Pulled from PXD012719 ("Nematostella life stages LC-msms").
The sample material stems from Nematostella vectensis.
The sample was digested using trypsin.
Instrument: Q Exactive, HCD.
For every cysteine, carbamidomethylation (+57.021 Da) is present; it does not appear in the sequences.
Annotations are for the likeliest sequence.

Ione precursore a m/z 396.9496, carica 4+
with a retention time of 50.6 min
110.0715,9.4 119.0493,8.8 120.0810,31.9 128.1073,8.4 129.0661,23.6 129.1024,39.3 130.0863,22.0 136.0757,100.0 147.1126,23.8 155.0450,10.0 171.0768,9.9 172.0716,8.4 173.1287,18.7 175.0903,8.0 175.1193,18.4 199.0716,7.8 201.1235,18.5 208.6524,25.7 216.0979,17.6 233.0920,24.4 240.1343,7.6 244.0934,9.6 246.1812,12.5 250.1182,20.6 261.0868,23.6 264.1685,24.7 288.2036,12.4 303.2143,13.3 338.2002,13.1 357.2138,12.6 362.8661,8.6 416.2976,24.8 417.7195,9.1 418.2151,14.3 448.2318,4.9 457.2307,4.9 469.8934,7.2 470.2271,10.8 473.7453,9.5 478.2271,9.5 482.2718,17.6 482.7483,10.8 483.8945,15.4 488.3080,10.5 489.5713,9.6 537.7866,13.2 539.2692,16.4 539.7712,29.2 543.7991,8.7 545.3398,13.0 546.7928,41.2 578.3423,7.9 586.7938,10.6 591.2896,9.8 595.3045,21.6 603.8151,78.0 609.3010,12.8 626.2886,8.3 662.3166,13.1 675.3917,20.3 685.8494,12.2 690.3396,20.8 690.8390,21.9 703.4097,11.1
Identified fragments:
ion	m/z
y1	147.1126
y2	303.2143
y3	416.2976
y3(2+)	208.6524
y4	545.3398
y7(2+)	482.2718
y8(2+)	546.7928
y9(2+)	603.8151
y10(3+)	457.2307
b2	216.0979
y1-H2O	129.1024
y1-NH3	130.0863
y4-H2O(2+)	264.1685
y8-H2O(2+)	537.7866
y9-NH3(2+)	595.3045
b2-NH3	199.0716
int. NE	244.0934
immonium F	120.0810
immonium Y	136.0757
Proposed sequence: TNYNERFDEIRK - 0.99
Mods: none; Chemical formula: C68H105N21O23; Theoretical neutral mass: 1583.7692 Da; Cleavages seen: 8 of 11; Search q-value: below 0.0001; Protein match: 60S ribosomal protein L7a (NEMVEDRAFT_v1g236492, A7RN14); Species: Nematostella vectensis; Precursor neutral mass: 1583.769 Da; Order not shown by the fragments: T1-N2, R6-D8